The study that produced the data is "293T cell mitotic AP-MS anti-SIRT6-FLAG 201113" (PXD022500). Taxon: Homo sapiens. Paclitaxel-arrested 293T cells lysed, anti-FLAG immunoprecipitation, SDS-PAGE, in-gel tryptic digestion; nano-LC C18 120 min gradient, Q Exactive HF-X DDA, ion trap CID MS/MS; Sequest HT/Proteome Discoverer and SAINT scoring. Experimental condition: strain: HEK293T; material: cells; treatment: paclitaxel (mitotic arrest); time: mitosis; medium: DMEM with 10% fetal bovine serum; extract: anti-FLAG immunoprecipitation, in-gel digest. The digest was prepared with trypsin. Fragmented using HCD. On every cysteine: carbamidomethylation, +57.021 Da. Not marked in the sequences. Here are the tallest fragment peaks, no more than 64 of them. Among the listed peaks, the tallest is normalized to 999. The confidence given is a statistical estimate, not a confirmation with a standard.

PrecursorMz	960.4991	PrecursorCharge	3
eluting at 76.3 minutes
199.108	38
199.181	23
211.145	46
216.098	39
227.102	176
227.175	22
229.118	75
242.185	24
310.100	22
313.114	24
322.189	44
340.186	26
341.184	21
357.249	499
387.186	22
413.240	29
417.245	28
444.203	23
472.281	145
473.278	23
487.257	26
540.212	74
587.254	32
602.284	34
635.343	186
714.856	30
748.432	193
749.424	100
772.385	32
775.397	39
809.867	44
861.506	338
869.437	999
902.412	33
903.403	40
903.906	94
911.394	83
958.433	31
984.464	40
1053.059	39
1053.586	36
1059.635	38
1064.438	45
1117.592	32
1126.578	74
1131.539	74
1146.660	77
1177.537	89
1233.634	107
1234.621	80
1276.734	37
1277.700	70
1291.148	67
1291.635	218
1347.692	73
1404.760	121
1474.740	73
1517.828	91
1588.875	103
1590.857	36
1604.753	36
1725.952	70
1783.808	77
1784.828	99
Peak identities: 357.249 [y3+ +PIK], 472.281 [y4+ +D], 635.343 [y5+ +Y], 748.432 [y6+ +I], 861.506 [y7+ +L], 1059.635 [y9+ +VV], 1146.660 [y10+ +S], 1404.760 [y12+ +EE], 1517.828 [y13+ +I], 1588.875 [y14+ +A], 1725.952 [y15+ +H], 1233.634 [y21++], 1291.148 [y22++ +D], 1347.692 [y23++ +L], 413.240 [b4+], 775.397 [b7+ +SQF], 1474.740 [b13+], 242.185 [y2-H2O+], 1117.592 [y19-NH3++], 199.181 [int LL-CO], 211.145 [int PI], 216.098 [int SQ], 227.175 [int LL], 229.118 [int LD], 322.189 [int HAI]
Best match: ALLDSQFSYQHAIEESVVLIYDPIK with an M+1 precursor (tentative) or ALLDSQFSYQ[Deamidated]HAIEESVVLIYDPIK (doubtful)
The 1 Da shift has two readings: isotope or deamidation.
Observed mass: 2878.475 Da (M+1 peak)